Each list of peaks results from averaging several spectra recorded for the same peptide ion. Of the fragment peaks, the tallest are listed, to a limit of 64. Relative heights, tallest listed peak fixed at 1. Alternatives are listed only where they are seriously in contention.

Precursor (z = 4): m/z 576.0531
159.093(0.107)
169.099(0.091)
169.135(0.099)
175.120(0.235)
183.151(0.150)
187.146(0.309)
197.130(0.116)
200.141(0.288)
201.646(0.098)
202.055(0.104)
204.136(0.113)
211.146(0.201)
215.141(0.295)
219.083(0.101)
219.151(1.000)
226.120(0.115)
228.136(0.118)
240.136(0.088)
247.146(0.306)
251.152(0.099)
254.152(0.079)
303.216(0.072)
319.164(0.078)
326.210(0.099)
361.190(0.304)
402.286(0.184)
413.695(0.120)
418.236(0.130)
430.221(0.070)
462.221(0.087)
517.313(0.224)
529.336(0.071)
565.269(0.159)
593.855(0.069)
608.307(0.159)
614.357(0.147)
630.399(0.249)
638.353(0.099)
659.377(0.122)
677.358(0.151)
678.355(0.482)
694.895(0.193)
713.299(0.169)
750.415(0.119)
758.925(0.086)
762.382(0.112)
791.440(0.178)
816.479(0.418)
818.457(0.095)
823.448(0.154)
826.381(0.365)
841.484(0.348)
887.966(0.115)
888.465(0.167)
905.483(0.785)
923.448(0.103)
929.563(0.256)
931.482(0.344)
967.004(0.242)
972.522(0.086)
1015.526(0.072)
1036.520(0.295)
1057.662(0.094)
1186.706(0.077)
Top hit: LTGPASEEQAMEKLWLDVKR
Assignment confidence: high, 99%
Mods: none; Calculated monoisotopic mass: 2300.1835 Da; Backbone bonds with an ion: 18 of 19; Stretches of unproven order: L1-T2
Interpreted peaks:
159.093 → imm. W
175.120 → y1
187.146 → a2
197.130 → b2-H2O
201.646 → y3^2+
215.141 → b2
226.120 → internal GPA
254.152 → b3-H2O
303.216 → y2
402.286 → y3
517.313 → y4
529.336 → y8^2+
593.855 → y9^2+
630.399 → y5
659.377 → y10^2+
677.358 → y17^3+
694.895 → y11^2+
750.415 → y12-NH3^2+
758.925 → y12^2+
816.479 → y6
823.448 → y13^2+
887.966 → y14^2+
888.465 → y14^2+ isotope
929.563 → y7
931.482 → y15^2+
967.004 → y16^2+
1015.526 → y17^2+
1057.662 → y8
1186.706 → y9

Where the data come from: The material is from Escherichia coli. Which fragmentation method? HCD.